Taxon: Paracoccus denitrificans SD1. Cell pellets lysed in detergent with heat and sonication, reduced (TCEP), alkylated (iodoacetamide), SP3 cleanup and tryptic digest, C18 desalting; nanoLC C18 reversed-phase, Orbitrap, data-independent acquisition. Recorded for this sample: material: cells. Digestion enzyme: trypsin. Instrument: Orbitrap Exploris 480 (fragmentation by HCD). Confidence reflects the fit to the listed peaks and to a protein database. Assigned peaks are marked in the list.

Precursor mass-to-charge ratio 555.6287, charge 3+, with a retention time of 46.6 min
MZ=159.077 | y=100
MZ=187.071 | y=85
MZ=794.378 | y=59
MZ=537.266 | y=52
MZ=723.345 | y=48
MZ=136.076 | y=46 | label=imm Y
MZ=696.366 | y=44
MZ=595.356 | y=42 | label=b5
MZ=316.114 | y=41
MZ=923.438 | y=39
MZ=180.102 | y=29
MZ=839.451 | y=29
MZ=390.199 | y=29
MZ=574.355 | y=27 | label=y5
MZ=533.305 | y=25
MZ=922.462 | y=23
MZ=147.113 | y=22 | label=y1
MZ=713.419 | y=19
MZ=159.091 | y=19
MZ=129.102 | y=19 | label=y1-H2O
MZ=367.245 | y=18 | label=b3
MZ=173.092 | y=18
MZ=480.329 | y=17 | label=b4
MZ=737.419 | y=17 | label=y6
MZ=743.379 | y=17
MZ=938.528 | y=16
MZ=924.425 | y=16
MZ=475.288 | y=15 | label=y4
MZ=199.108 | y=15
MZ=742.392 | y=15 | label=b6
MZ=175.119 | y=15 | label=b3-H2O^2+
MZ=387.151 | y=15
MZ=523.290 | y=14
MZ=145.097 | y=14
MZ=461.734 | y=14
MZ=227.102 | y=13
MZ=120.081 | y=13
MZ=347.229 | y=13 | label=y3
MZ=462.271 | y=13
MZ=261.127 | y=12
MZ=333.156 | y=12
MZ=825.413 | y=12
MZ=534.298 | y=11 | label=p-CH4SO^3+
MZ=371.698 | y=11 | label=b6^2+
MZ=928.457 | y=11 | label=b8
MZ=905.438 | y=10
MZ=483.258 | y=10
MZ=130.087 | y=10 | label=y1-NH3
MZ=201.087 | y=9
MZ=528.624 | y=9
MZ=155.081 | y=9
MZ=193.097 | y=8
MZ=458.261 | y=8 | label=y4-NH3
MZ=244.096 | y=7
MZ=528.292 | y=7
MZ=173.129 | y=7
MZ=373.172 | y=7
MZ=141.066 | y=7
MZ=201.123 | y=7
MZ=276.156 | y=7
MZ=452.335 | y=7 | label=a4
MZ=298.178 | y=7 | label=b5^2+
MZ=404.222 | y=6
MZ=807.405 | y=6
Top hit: RPIIDM[Oxidation]EGYVQSLK
Confidence in the match: 99%
Other contenders: -
PTMs: oxidation on M6
Chemical formula: C73H121N19O23S
Monoisotopic mass: 1663.8603 Da
Intensity explained: 25%
Backbone bonds with an ion: 9 of 13
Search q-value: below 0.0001
Protein: Malate dehydrogenase (Oxaloacetate-decarboxylating) (NADP(+)), Phosphate acetyltransferase (Pden_0848, A1B0B6)
Residues: 414-427
Organism: Paracoccus denitrificans